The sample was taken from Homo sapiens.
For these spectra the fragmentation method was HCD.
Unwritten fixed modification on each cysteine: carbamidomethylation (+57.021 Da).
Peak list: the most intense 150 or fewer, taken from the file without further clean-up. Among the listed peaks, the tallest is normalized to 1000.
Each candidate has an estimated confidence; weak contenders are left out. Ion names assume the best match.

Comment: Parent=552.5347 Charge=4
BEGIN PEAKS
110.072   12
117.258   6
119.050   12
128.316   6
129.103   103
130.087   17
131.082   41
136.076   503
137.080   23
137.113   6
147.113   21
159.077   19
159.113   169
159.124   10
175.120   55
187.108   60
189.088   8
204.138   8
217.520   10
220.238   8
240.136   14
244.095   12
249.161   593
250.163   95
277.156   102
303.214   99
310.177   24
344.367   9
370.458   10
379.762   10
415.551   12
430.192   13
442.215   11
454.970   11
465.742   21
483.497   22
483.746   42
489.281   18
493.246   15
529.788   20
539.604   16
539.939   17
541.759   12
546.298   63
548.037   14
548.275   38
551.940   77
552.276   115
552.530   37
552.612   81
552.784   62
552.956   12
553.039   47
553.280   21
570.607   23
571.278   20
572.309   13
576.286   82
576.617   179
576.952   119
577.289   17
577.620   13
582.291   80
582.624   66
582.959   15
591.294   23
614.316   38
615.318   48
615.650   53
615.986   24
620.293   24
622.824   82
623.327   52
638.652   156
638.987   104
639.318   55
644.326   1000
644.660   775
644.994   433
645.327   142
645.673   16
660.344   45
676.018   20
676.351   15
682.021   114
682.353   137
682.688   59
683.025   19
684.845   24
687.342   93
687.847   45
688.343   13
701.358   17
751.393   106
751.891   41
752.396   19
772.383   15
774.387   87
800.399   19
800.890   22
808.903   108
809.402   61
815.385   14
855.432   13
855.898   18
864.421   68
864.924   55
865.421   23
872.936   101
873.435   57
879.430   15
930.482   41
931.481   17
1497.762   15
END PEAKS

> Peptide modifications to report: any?
None to report.

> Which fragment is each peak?
mz,ion
136.076,imm Y
137.080,imm Y isotope
159.113,internal SV-CO
175.120,y1
187.108,internal SV
244.095,internal QD
249.161,a2
250.163,a2 isotope
277.156,b2
303.214,y2
415.551,y12+++
430.192,internal SVQD
465.742,y9++
483.497,y18++++
483.746,y18++++ isotope
489.281,y4
529.788,y10++
539.604,y15+++
539.939,y15+++ isotope
546.298,y5
548.037,prec-H2O++++
548.275,prec-NH3++++
552.530,prec++++
552.784,prec++++ isotope
553.039,prec++++ 2nd isotope
582.291,y16+++
582.624,y16+++ isotope
582.959,y16+++ 2nd isotope
614.316,y12-NH3++
615.318,y17+++
615.650,y17+++ isotope
615.986,y17+++ 2nd isotope
622.824,y12++
623.327,y12++ isotope
644.326,y18+++
644.660,y18+++ isotope
644.994,y18+++ 2nd isotope
645.327,y18+++ 3rd isotope
660.344,y6
682.021,y19+++
682.353,y19+++ isotope
682.688,y19+++ 2nd isotope
683.025,y19+++ 3rd isotope
687.342,y13++
687.847,y13++ isotope
688.343,y13++ 2nd isotope
751.393,y14++
751.891,y14++ isotope
752.396,y14++ 2nd isotope
774.387,y7
800.399,y15-NH3++
808.903,y15++
809.402,y15++ isotope
855.432,y8-H2O
864.421,y16-NH3++
864.924,y16-NH3++ isotope
865.421,y16-NH3++ 2nd isotope
872.936,y16++
873.435,y16++ isotope
879.430,b17-H2O++
930.482,y9
931.481,y9 isotope

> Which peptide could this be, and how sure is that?
YISVQDKEGEKGVNNGGEKR (confident)